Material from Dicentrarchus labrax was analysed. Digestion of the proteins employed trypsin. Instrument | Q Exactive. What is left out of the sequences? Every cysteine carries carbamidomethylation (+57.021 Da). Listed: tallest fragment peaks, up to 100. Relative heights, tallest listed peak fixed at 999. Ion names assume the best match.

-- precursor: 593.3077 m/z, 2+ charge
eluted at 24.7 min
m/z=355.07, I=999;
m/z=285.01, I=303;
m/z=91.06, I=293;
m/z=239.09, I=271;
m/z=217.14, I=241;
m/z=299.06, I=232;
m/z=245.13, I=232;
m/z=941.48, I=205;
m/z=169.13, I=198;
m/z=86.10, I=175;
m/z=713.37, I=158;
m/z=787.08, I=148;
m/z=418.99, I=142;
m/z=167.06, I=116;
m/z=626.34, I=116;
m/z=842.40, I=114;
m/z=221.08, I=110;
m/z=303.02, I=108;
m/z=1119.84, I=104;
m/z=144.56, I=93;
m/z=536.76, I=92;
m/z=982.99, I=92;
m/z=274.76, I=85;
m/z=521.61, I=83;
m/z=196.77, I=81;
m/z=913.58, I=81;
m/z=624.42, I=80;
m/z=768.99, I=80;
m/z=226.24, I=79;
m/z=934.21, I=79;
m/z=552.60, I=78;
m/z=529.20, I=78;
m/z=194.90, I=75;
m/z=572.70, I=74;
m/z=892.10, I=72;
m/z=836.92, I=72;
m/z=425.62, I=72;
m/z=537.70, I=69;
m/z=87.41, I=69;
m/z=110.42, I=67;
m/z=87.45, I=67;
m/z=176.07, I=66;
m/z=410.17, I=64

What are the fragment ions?
626.34 y5; 713.37 y6 +S; 842.40 y7 +E; 941.48 y8 +V; 536.76 y9++ +M; 245.13 b2 +LM; 217.14 a2; 86.10 L/I immonium

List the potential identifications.
LMVESHNSLR
Estimated confidence: 99%
Close rivals: none found

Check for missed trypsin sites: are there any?
None present.

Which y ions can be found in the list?
y5, y6, y7, y8 and y9.